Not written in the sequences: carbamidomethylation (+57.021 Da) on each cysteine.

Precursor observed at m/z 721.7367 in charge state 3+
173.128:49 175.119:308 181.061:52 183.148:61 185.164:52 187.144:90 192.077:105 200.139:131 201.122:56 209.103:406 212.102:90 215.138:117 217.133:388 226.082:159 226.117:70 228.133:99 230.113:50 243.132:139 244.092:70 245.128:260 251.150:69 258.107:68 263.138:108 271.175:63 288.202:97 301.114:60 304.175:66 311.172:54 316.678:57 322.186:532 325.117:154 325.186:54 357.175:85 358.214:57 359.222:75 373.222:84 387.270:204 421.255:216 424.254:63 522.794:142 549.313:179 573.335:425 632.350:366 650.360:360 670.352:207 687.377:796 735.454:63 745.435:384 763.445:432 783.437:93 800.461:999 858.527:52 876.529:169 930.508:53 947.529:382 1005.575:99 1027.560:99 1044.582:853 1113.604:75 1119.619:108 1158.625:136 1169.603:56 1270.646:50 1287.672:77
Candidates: {"AHLVQTIIENPFLNGEVIR": "confident"}
Mods: none
Elemental formula: C98H159N27O28
Calculated mass: 2162.1848 Da
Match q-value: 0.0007
Observed mass: 2162.188 Da
Termini: one end was not made by the enzyme
Residues whose order the peaks leave open: A1-H2, G15-E16
Fragment ions: 175.119 y1, 187.144 internal TI-CO, 200.139 internal VQ-CO, 209.103 b2, 212.102 internal NP, 215.138 internal TI, 217.133 internal PF-CO, 226.082 internal EN-H2O, 228.133 internal VQ, 230.113 internal QT, 243.132 internal IE, 244.092 internal EN, 245.128 internal PF, 251.150 internal HL, 271.175 y2-NH3, 288.202 y2, 301.114 internal NGE, 304.175 b3-H2O, 316.678 b6-H2O^2, 322.186 b3, 357.175 internal IEN, 358.214 internal PFL, 373.222 b7-H2O^2, 387.270 y3, 421.255 b4, 522.794 y9^2, 549.313 b5, 573.335 y5, 632.350 b6-H2O, 650.360 b6, 670.352 y6-NH3, 687.377 y6, 735.454 a7, 745.435 b7-H2O, 763.445 b7, 783.437 y7-NH3, 800.461 y7, 876.529 b8, 930.508 y8-NH3, 947.529 y8, 1005.575 b9, 1027.560 y9-NH3, 1044.582 y9, 1119.619 b10, 1158.625 y10, 1270.646 y11-NH3, 1287.672 y11

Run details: For digestion, trypsin was used. Fragmentation method: HCD.